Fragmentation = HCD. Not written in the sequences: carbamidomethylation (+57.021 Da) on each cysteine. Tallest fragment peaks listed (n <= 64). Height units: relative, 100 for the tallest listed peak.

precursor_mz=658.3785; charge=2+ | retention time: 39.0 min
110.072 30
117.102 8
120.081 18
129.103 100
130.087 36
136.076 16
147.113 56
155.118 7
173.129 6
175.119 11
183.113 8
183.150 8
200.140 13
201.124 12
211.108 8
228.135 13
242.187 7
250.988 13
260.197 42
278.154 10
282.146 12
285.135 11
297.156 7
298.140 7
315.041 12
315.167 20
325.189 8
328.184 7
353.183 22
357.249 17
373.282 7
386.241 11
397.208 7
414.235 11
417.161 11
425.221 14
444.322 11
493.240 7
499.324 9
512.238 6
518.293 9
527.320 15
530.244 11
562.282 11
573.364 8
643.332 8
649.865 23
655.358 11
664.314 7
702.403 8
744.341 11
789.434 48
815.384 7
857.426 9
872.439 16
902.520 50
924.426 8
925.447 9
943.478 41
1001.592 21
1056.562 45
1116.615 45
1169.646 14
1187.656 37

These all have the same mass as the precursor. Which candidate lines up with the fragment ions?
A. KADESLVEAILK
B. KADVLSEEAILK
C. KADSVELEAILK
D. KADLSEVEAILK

It's B: KADVLSEEAILK. Looking at matched b and y ions, we get 14 for A, 19 for B, 14 for C and 14 for D.

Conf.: 99%
Peak assignments:
129.103 → y1-18
130.087 → y1-17
147.113 → y1
173.129 → int. LS-28
183.113 → b2-17
200.140 → b2
201.124 → int. LS
242.187 → y2-18
260.197 → y2
297.156 → b3-18
298.140 → b3-17
315.167 → b3
373.282 → y3
386.241 → a4
397.208 → b4-17
414.235 → b4
417.161 → int. SEEA
444.322 → y4
499.324 → a5
527.320 → b5
573.364 → y5
649.865 → precursor-17^2
702.403 → y6
789.434 → y7
872.439 → b8
902.520 → y8
943.478 → b9
1001.592 → y9
1056.562 → b10
1116.615 → y10
1169.646 → b11
1187.656 → y11